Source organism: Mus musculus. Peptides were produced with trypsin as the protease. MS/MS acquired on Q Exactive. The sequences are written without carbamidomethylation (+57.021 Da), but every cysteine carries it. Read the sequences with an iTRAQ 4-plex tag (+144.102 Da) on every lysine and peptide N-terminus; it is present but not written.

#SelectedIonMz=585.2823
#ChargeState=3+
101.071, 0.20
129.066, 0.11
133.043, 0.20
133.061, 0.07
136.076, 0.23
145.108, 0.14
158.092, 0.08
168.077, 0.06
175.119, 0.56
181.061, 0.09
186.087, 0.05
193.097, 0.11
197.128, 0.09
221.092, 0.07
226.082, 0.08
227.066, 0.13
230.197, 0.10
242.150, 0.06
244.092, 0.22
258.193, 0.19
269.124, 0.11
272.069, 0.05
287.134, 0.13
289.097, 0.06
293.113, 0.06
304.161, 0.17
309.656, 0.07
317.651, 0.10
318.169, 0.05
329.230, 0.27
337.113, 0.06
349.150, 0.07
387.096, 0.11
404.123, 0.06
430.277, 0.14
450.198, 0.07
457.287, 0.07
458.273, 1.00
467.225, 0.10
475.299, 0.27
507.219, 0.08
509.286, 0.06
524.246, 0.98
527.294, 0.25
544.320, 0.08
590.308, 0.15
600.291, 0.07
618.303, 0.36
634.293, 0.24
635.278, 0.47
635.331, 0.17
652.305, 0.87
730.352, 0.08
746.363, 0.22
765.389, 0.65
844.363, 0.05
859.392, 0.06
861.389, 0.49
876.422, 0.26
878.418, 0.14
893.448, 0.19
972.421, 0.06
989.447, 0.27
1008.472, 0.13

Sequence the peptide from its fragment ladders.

Precursor record: m/z 585.2823 | charge 3+ | neutral mass 1752.825 Da.

The y ions, taken from the C-terminus, build up from water plus a proton (19.018):
y1 175.119: +156.101 = R
y2 304.161: +129.042 = E
y3 467.225: +163.064 = Y
y4 524.246: +57.021 = G
y5 652.305: +128.059 = Q
y6 765.389: +113.084 = L/I
y7 893.448: +128.059 = Q
y8 1008.472: +115.024 = D
From: last y ion; to: whole peptide (MH+); difference: 745.36 = a gap, left open

The b series is read from the N-terminus and starts from a proton (1.007):
b1 258.193: +257.186 = L/I with the terminal +144.10
b2 329.230: +71.037 = A
b3 458.273: +129.043 = E
b4 618.303: +160.030 = C(+57.02)
b5 746.363: +128.060 = Q
b6 861.389: +115.026 = D
b7 989.447: +128.058 = Q

The match is the peptide LAECQDQLQGYER. Its calculated mass is 1752.822 Da. Note that the steps do not separate L from I.

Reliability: confident
Fragment matches: y1 = 175.119; y2 = 304.161; y3 = 467.225; y4 = 524.246; y5 = 652.305; y6 = 765.389; y7 = 893.448; y8 = 1008.472; b1 = 258.193; b2 = 329.230; b3 = 458.273; b4 = 618.303; b5 = 746.363; b6 = 861.389; b7 = 989.447; y1-17 = 158.092; y2-17 = 287.134; y3-17 = 450.198; y4-17 = 507.219; y5-18 = 634.293; y5-17 = 635.278; y5-18^2 = 317.651; y7-17 = 876.422; b4-18 = 600.291; b6-17 = 844.363; b7-17 = 972.421; a1 = 230.197; a3 = 430.277; a4 = 590.308; int(QG) = 186.087; int(GY-28) = 193.097; int(GY) = 221.092; int(QL) = 242.150; int(QD) = 244.092; int(CQ) = 289.097; int(YE) = 293.113; int(QGY) = 349.150; int(CQD) = 404.123; imm. Q = 101.071; imm. C(cam) = 133.043; imm. Y = 136.076; whole tag = 145.108